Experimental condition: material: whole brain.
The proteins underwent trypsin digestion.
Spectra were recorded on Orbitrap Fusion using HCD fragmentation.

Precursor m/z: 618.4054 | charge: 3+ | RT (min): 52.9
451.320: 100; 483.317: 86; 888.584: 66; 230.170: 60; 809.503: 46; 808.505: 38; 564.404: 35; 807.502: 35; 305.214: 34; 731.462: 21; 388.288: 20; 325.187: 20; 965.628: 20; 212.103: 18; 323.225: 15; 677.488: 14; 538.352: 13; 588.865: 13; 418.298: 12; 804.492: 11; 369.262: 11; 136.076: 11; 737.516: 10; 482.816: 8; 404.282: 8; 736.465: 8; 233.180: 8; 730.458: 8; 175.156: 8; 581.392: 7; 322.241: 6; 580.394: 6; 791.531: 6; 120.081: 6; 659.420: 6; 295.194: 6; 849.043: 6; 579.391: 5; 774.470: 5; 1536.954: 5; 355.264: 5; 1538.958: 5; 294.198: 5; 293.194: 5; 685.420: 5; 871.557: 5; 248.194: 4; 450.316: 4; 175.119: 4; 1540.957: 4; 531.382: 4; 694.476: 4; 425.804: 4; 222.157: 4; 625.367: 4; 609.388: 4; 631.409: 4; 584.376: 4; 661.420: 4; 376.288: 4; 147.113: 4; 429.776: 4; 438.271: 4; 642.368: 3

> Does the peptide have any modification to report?
Yes, report a TMTpro tag on the N-terminus, a TMTpro tag on K1 and a TMTpro tag on K8.

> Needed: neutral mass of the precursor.
First m/z − 1.00728, then × 3: 1852.194 Da.

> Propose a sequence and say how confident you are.
1) [+304.2071]-K[+304.2071]LDPNLLK[+304.2071], probability 99%

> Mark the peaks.
y1+ 451.320
y2+ 564.404
y3+ 677.488
y4+ 791.531
y5+ 888.584
b1+ 737.516
b1++ 369.262
b2++ 425.804
b3+ 965.628
b3++ 483.317
b5++ 588.865
y5-NH3+ 871.557
int. PN 212.103
int. PNL 325.187
int. PNLL 438.271
intact tag 305.214

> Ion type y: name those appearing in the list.
y1, y2, y3, y4 and y5.